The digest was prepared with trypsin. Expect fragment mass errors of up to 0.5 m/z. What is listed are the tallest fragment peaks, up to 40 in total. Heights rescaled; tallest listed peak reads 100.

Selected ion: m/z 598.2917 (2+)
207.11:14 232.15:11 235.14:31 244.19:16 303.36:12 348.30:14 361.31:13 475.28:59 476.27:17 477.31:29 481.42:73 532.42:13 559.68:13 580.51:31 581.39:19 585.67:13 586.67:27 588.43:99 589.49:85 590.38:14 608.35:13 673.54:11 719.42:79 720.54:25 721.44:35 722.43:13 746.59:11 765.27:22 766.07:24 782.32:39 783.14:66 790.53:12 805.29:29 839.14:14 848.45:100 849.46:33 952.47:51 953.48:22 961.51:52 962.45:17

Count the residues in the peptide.
Peptide length = 10 residues.

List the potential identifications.
YAIEMLNEGR
Match confidence: secure, 99%

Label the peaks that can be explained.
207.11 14 a2
232.15 11 y2
235.14 31 b2
244.19 16 unassigned
303.36 12 unassigned
348.30 14 b3
361.31 13 y3
475.28 59 y4
476.27 17 y4 13C
477.31 29 b4
481.42 73 y8(2+)
532.42 13 unassigned
559.68 13 unassigned
580.51 31 unassigned
581.39 19 unassigned
585.67 13 unassigned
586.67 27 unassigned
588.43 99 y5
589.49 85 unassigned
590.38 14 unassigned
608.35 13 b5
673.54 11 unassigned
719.42 79 y6
720.54 25 y6 13C
721.44 35 b6
722.43 13 b6 13C
746.59 11 unassigned
765.27 22 unassigned
766.07 24 unassigned
782.32 39 unassigned
783.14 66 unassigned
790.53 12 unassigned
805.29 29 unassigned
839.14 14 unassigned
848.45 100 y7
849.46 33 y7 13C
952.47 51 unassigned
953.48 22 unassigned
961.51 52 y8
962.45 17 y8 13C

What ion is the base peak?
mz=848.45; ion=y7; description=the last 7 residues (EMLNEGR), charge 1+

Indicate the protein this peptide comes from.
Short/branched chain specific acyl-CoA dehydrogenase, mitochondrial (A0A8W8ING9), residues 291 to 300.